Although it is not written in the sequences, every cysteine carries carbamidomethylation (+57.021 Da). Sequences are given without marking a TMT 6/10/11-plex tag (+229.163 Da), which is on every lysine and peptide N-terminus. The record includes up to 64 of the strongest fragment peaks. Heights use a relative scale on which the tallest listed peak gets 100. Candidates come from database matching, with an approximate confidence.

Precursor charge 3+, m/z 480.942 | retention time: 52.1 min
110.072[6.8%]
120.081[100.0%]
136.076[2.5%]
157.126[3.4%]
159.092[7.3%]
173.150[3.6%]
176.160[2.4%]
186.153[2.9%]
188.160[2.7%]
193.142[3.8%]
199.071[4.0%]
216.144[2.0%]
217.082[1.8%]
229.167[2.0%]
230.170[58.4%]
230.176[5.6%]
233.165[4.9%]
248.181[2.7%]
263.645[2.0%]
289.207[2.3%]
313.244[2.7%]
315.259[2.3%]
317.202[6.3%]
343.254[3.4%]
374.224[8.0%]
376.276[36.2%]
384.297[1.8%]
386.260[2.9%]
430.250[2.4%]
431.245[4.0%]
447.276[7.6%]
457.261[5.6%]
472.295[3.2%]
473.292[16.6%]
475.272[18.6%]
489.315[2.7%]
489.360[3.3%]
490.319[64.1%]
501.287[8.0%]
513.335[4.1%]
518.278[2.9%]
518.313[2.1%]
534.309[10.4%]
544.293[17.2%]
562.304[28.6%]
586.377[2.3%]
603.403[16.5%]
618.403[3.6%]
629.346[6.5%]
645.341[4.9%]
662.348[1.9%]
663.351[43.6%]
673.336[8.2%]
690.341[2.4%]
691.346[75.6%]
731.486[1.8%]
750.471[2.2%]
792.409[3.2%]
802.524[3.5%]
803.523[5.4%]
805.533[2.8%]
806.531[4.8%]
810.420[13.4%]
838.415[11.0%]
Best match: SGTSEFLNK
P(correct): 0.99
Elemental formula: C58[13C]8H107N13[15N]2O20
Theoretical neutral mass: 1439.8026 Da
Share of listed intensity explained: 80%
Cleavages seen: 8 of 8
Source protein: Endoplasmin (HSP90B1, P14625)
Location: 169-177
Species: Homo sapiens
Order not fixed by the main ion series: none
Ions assigned:
110.072[6.8%] [n/a]
120.081[100.0%] [imm(F)]
136.076[2.5%] [n/a]
157.126[3.4%] [n/a]
159.092[7.3%] [n/a]
173.150[3.6%] [n/a]
176.160[2.4%] [n/a]
186.153[2.9%] [n/a]
188.160[2.7%] [n/a]
193.142[3.8%] [n/a]
199.071[4.0%] [SE-H2O internal]
216.144[2.0%] [n/a]
217.082[1.8%] [SE internal]
229.167[2.0%] [n/a]
230.170[58.4%] [whole tag]
230.176[5.6%] [n/a]
233.165[4.9%] [n/a]
248.181[2.7%] [n/a]
263.645[2.0%] [n/a]
289.207[2.3%] [a1]
313.244[2.7%] [n/a]
315.259[2.3%] [n/a]
317.202[6.3%] [b1]
343.254[3.4%] [n/a]
374.224[8.0%] [b2]
376.276[36.2%] [y1]
384.297[1.8%] [n/a]
386.260[2.9%] [n/a]
430.250[2.4%] [n/a]
431.245[4.0%] [n/a]
447.276[7.6%] [a3]
457.261[5.6%] [b3-H2O]
472.295[3.2%] [n/a]
473.292[16.6%] [y2-NH3]
475.272[18.6%] [b3]
489.315[2.7%] [n/a]
489.360[3.3%] [n/a]
490.319[64.1%] [y2]
501.287[8.0%] [n/a]
513.335[4.1%] [n/a]
518.278[2.9%] [n/a]
518.313[2.1%] [n/a]
534.309[10.4%] [a4]
544.293[17.2%] [b4-H2O]
562.304[28.6%] [b4]
586.377[2.3%] [y3-NH3]
603.403[16.5%] [y3]
618.403[3.6%] [n/a]
629.346[6.5%] [n/a]
645.341[4.9%] [n/a]
662.348[1.9%] [n/a]
663.351[43.6%] [a5]
673.336[8.2%] [b5-H2O]
690.341[2.4%] [n/a]
691.346[75.6%] [b5]
731.486[1.8%] [n/a]
750.471[2.2%] [y4]
792.409[3.2%] [n/a]
802.524[3.5%] [n/a]
803.523[5.4%] [n/a]
805.533[2.8%] [n/a]
806.531[4.8%] [n/a]
810.420[13.4%] [a6]
838.415[11.0%] [b6]

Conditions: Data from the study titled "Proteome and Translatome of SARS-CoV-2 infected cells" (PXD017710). The specimen is from Homo sapiens. The sample: run type: fraction series; material: cells; fraction: 5. Digestion enzyme: trypsin. Run on Q Exactive HF, fragmented with HCD.